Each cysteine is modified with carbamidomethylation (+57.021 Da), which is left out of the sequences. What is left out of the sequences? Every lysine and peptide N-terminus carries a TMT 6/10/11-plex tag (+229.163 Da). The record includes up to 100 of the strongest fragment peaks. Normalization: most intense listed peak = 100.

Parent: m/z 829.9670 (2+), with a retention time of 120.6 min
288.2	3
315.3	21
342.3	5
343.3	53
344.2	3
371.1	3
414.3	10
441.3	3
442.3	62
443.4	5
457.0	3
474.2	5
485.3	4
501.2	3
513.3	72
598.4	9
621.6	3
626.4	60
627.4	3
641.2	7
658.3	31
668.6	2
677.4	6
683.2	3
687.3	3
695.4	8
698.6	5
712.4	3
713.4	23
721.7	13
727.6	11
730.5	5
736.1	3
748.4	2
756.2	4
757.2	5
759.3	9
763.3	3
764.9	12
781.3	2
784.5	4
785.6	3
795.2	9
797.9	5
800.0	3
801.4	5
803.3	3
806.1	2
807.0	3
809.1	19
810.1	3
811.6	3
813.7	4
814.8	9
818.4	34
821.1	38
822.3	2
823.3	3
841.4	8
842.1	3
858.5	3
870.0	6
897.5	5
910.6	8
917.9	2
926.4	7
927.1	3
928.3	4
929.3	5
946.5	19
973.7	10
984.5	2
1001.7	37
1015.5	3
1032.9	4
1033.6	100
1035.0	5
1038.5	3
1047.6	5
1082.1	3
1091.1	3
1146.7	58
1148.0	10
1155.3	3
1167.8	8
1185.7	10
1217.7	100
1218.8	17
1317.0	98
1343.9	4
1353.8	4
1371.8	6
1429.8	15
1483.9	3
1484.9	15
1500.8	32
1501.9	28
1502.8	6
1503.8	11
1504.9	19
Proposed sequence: LVAISQCPSWLR
Posterior probability: 99%
Elemental formula: C72[13C]4H124N19[15N]O19S | Precursor error: +1.1 ppm | Explained intensity: 70% | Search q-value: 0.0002 | From protein: Cell division cycle protein 123 (PAPYR_4889, A0ABQ8UIP7) | Organism: Paratrimastix pyriformis | Measured neutral mass: 1657.919 Da
What each peak is:
- y2, 288.2
- a1, 315.3
- b1, 343.3
- a2, 414.3
- b2, 442.3
- b2 iso1, 443.4
- y3, 474.2
- a3, 485.3
- b3, 513.3
- a4, 598.4
- b4, 626.4
- b4 iso1, 627.4
- y5, 658.3
- b5-H2O, 695.4
- b5, 713.4
- y6-NH3, 801.4
- y6, 818.4
- precursor-H2O^2, 821.1
- b6, 841.4
- y7, 946.5
- a7, 973.7
- b7-NH3, 984.5
- b7, 1001.7
- y8-H2O, 1015.5
- y8, 1033.6
- y9, 1146.7
- b9, 1185.7
- y10, 1217.7
- y10 iso1, 1218.8
- y11, 1317.0
- b10-H2O, 1353.8
- b10, 1371.8
- b11, 1484.9

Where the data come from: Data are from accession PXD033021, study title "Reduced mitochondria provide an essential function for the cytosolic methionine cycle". The biological source of the sample is Paratrimastix pyriformis. Experimental condition: material: cells; tmt channels: differential centrifugation subcellular fractions (LOPIT). Peptides were generated by digestion with trypsin. Fragmentation by CID; spectra measured on Orbitrap Fusion. Low-resolution MS/MS; allow 0.5 m/z on fragment masses.